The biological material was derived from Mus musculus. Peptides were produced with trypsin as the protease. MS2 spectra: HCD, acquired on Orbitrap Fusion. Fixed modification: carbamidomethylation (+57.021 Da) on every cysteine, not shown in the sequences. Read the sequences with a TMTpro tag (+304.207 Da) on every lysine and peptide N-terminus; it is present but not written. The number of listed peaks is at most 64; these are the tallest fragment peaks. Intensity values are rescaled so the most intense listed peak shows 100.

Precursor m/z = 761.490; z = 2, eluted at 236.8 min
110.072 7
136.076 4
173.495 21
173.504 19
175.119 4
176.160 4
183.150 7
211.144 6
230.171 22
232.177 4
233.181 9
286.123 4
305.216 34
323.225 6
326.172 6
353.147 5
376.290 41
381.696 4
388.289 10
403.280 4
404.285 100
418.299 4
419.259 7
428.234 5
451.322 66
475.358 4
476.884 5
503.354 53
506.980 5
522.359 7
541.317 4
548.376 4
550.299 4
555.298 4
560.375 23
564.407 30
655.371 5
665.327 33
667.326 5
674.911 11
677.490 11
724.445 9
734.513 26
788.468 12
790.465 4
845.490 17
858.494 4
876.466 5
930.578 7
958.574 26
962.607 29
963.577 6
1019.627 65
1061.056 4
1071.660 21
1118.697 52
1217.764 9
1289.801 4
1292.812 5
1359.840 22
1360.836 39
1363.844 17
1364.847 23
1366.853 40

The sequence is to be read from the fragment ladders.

The precursor has m/z 761.490 and charge 2+, which gives a neutral mass of 1520.965 Da.

y series read C-terminus first; origin at water plus a proton (19.018):
y1 451.322: +432.304 = K(+304.21)
y2 564.407: +113.085 = L/I
y3 677.490: +113.083 = L/I
y4 734.513: +57.023 = G
y6 962.607: +228.094 = maybe D + L/I, or E + V, or M + P, or N + N; order not shown
y7 1019.627: +57.020 = G
y8 1118.697: +99.070 = V
How far from the last y ion to MH+? 403.28 = V with the terminal +304.21

b ladder (N-terminus first), start = proton (1.007):
b1 404.285: +403.278 = V with the terminal +304.21
b2 503.354: +99.069 = V
b3 560.375: +57.021 = G
b5 788.468: +228.093 = maybe D + L/I, or E + V, or M + P, or N + N; order not shown
b6 845.490: +57.022 = G
b7 958.574: +113.084 = L/I
b8 1071.660: +113.086 = L/I
From: last b ion; to: whole peptide (MH+ - H2O); difference: 432.30 = K(+304.21)

Sequence with mass gaps: VVG[228.093]GLLK. Read L as L or I.

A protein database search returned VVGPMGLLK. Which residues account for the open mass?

228.093 = PM (calculated 228.093)
Total: 1520.961 Da calculated, 1520.965 Da from the precursor.

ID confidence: very high, 99%
Annotation: [(404.285, "b1"), (451.322, "y1"), (1019.627, "y7"), (503.354, "b2"), (1118.697, "y8"), (376.290, "a1"), (305.216, "tag ion"), (564.407, "y2"), (962.607, "y6"), (734.513, "y4"), (958.574, "b7"), (560.375, "b3"), (1071.660, "b8"), (845.490, "b6"), (788.468, "b5"), (677.490, "y3"), (930.578, "a7"), (286.123, "GPM internal"), (475.358, "a2")]